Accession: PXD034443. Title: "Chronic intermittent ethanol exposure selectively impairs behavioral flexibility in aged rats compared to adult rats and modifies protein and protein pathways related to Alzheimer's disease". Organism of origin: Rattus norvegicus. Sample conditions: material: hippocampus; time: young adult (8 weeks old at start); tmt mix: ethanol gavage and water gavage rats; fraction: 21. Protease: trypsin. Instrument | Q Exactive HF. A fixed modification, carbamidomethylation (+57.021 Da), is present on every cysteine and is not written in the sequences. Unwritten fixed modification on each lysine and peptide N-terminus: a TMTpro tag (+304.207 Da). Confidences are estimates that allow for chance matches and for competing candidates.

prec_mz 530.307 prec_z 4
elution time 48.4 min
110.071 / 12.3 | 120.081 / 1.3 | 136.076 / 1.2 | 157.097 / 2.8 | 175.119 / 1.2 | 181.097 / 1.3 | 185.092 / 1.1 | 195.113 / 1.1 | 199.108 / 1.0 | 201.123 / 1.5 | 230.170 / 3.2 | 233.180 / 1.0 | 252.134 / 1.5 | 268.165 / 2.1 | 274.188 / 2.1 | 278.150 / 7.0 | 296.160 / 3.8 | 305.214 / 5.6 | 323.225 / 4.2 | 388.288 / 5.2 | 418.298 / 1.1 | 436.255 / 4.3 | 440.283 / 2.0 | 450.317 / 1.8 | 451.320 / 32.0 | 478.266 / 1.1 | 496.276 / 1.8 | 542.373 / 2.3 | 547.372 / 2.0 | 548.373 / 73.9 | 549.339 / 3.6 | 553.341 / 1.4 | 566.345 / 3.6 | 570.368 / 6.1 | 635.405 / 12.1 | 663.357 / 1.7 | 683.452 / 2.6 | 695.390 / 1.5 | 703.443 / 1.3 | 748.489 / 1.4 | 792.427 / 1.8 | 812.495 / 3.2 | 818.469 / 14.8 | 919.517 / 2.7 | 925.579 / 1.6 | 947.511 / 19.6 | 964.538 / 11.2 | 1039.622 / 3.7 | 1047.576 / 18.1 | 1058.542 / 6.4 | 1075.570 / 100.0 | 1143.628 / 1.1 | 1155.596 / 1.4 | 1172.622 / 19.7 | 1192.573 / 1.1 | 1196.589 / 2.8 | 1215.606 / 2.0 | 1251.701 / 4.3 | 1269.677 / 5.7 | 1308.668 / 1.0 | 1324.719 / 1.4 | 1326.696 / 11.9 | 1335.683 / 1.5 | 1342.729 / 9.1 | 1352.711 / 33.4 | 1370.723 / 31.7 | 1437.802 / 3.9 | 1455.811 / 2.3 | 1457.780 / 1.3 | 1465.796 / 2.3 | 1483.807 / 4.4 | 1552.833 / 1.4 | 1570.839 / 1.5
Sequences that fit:
1. RLEDEQPPTLSPK | 99%
Explained intensity: 77% | Cleavages seen: 10 of 12 | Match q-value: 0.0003 | Source protein: Calcium-activated potassium channel subunit alpha-1 (Kcnma1, Q62976) | Protein's organism: Rattus norvegicus | Measured neutral mass: 2117.199 Da | Order taken from the database: R1-E3
Peak labels: 1075.570 b6; 548.373 y2; 1352.711 b9-H2O; 451.320 y1; 1370.723 b9; 1172.622 b7; 947.511 b5; 1047.576 a6; 818.469 b4; 635.405 y3; 1342.729 a9; 278.150 internal PPT-H2O; 1058.542 b6-NH3; 1269.677 b8; 305.214 cleaved tag; 1483.807 b10; 296.160 internal PPT; 157.097 internal SP-CO; 919.517 a5; 1465.796 b10-H2O; 1455.811 a10; 496.276 internal PPTLS; 201.123 internal LS; 1570.839 b11; 748.489 y4; 1155.596 b7-NH3; 1552.833 b11-H2O; 703.443 b3; 181.097 internal PT-H2O; 185.092 internal SP; 195.113 internal PP; 199.108 internal PT